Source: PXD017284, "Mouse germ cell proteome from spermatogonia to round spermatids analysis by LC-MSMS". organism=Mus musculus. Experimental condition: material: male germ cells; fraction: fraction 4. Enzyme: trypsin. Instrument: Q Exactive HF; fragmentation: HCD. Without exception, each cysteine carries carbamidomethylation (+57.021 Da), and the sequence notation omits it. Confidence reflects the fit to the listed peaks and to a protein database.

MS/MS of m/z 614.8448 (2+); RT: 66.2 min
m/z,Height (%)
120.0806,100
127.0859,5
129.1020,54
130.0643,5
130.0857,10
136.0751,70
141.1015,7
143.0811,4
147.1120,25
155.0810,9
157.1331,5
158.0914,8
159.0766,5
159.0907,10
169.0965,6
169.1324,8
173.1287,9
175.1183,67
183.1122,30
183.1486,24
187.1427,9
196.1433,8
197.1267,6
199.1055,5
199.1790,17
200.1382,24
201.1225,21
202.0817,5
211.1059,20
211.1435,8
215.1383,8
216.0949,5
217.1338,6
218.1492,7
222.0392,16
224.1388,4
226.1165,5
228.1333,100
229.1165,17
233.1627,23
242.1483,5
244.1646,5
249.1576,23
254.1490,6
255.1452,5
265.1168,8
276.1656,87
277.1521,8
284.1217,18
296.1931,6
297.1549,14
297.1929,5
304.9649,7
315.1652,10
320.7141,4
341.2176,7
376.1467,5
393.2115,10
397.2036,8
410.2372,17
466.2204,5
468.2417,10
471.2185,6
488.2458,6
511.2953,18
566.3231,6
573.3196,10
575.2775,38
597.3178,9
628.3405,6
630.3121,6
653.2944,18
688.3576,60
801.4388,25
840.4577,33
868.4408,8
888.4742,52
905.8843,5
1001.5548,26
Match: INLSILSPDTR (prob. 99%)
Modified residues: none; Formula: C53H93N15O18; Share of listed intensity explained: 41%; Bond coverage: 8 of 10; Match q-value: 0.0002; From protein: Probable ATP-dependent RNA helicase DHX34 (Dhx34, Q9DBV3); Protein positions: 108-118; Protein's organism: Mus musculus; Order not shown by the fragments: I1-N2, P8-D9
Assignments: 175.1183 is y1 +R, 276.1656 is y2 +T, 488.2458 is y4 +PD, 575.2775 is y5 +S, 688.3576 is y6 +L, 801.4388 is y7 +I, 888.4742 is y8 +S, 1001.5548 is y9 +L, 228.1333 is b2 +IN, 341.2176 is b3 +L, 158.0914 is y1-NH3, 471.2185 is y4-NH3, 211.1059 is b2-NH3, 410.2372 is b4-H2O, 200.1382 is a2, 297.1549 is int(NLS-H2O), 315.1652 is int(NLS)